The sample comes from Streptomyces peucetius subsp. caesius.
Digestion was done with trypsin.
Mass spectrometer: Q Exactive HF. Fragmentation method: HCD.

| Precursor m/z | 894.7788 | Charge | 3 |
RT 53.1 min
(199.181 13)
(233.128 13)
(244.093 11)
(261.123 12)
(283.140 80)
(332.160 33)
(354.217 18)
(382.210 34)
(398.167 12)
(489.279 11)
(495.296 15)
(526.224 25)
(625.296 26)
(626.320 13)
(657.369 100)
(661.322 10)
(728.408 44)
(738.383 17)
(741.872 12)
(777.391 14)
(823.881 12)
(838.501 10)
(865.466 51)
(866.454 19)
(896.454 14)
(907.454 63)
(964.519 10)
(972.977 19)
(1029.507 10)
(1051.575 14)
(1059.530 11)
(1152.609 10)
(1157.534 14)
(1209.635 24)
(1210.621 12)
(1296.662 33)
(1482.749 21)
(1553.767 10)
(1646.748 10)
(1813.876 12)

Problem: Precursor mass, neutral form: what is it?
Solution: Neutral mass = 3 × (m/z − 1.00728) = 2681.315 Da.

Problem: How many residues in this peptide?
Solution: 27 residues in total.

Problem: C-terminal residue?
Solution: Arginine, i.e. R.

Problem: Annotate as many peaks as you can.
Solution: 657.37 [y7], 283.14 [int(PGQ)], 907.45 [y18++], 865.47 [y9], 728.41 [y8], 382.21 [int(PGQV)], 1296.66 [y14], 332.16 [int(PYA)], 625.30 [b7], 526.22 [b6], 1209.64 [y13], 1482.75 [y15], 972.98 [y19++], 738.38 [b8], 495.30 [int(PGQVL)], 777.39 [y16++], 1051.58 [y11], 233.13 [int(PY-CO)], 261.12 [int(PY)], 398.17 [b5], 741.87 [y15++], 1813.88 [y18], 244.09 [b3], 1029.51 [y20++], 1152.61 [y12], 1553.77 [y16], 964.52 [y10]

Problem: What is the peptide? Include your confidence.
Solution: AGDPGQVLMPYAWSGTSVHAPGAGTVR
Match probability: 0.98
Next best: none